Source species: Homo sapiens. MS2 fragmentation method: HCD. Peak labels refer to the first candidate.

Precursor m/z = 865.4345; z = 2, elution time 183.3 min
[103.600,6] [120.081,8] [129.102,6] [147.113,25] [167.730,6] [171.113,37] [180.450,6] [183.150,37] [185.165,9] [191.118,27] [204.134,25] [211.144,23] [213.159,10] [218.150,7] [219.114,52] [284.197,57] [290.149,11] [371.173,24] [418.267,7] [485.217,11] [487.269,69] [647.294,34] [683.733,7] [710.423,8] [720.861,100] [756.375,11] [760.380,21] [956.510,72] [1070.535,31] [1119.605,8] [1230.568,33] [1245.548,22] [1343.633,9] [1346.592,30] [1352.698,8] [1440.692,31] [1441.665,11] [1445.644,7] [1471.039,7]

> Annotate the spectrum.
120.08 = imm F; 129.10 = y(1)-18; 147.11 = y(1); 183.15 = internal PI-28; 185.17 = internal VL-28; 191.12 = a(2); 204.13 = y(2); 211.14 = internal PI; 213.16 = internal VL; 219.11 = b(2); 290.15 = b(3); 371.17 = internal PIC(cam); 485.22 = internal PIC(cam)N; 487.27 = y(4); 647.29 = y(5); 720.86 = y(12)(2+); 756.38 = y(13)(2+); 760.38 = y(6); 956.51 = y(8); 1070.54 = y(9); 1230.57 = y(10); 1343.63 = y(11); 1440.69 = y(12)

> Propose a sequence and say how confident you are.
AFAPIC(cam)NPVLC(cam)PWGK [high]